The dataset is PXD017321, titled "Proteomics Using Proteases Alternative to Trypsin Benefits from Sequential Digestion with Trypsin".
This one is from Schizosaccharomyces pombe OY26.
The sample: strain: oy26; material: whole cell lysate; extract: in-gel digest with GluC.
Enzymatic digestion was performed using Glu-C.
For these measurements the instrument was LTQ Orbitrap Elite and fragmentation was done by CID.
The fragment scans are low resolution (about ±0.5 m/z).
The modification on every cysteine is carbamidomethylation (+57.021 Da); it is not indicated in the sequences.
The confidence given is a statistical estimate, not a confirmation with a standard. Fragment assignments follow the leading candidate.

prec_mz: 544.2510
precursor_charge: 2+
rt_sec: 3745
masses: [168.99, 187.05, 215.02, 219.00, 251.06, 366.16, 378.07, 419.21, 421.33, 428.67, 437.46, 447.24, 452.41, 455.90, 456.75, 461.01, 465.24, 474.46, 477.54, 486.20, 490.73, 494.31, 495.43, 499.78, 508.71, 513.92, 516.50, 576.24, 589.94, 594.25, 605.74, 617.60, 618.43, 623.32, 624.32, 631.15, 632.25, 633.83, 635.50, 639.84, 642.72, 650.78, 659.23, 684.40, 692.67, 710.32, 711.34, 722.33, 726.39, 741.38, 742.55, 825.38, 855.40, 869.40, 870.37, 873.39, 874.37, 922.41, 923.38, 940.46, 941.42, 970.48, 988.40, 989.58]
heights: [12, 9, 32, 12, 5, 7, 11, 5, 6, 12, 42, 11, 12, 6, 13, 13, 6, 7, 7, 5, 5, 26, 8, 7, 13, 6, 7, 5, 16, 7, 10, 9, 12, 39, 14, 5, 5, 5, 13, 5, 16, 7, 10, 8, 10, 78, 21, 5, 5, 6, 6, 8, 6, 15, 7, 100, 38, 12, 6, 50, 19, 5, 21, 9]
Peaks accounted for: y2 +AE (219.00) | y3 +F (366.16) | y4 +K (494.31) | y5 +E (623.32) | y6 +S (710.32) | y7 +Y (873.39) | y7^2 (437.46) | y8 +D (988.40) | b2 +VD (215.02) | b3 +Y (378.07) | b4 +S (465.24) | b5 +E (594.25) | b6 +K (722.33) | b7 +F (869.40) | b8 +A (940.46) | y7-18 (855.40) | y8-18 (970.48) | b4-18 (447.24) | b5-18 (576.24) | b8-18 (922.41) | a2 (187.05) | y4 isotope (495.43) | y5 isotope (624.32) | y6 isotope (711.34) | b7 isotope (870.37) | y7 isotope (874.37) | b8 isotope (941.42) | y8 isotope (989.58)
ID: VDYSEKFAE
Estimated probability: 0.99
Molecular formula: C49H70N10O18
Mass error: +0.5 ppm
Backbone bonds with an ion: 8 of 8
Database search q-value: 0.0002
From protein: 26S proteasome regulatory subunit rpn501 (rpn501, P0CU17)
Precursor neutral mass: 1086.487 Da
Order not fixed by the main ion series: none